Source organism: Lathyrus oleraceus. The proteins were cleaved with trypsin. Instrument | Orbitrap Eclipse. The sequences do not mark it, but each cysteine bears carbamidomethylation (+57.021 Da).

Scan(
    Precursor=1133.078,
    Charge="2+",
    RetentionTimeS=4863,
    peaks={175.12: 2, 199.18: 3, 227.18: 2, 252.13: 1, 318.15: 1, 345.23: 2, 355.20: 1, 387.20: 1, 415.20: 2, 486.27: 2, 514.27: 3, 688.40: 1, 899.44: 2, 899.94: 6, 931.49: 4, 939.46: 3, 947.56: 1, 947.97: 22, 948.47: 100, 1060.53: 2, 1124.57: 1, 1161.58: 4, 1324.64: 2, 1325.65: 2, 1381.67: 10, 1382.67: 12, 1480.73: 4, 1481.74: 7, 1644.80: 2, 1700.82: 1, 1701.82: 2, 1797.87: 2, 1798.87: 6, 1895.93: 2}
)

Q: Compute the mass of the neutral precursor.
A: Neutral mass: 2264.141 Da; formula: (m/z − 1.00728) × 2.

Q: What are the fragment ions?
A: 175.12 = y1, 345.23 = y3, 688.40 = y6, 931.49 = y9, 1060.53 = y10, 1161.58 = y11, 1324.64 = y12, 1381.67 = y13, 1480.73 = y14, 1700.82 = y16, 1797.87 = y17, 899.44 = y17²⁺, 947.97 = y18²⁺, 227.18 = b2, 939.46 = y18-NH3²⁺, 199.18 = a2, 1124.57 = precursor-NH3²⁺, 252.13 = internal PPG, 318.15 = internal PGY, 355.20 = internal IGSP, 415.20 = internal PPGY, 514.27 = internal PPGYV, 1325.65 = y12 M+1, 1382.67 = y13 M+1, 1481.74 = y14 M+1

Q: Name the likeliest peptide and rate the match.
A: LIGSPPGYVGYTEGGQ[+0.9840]LTEAVR, very likely, 95%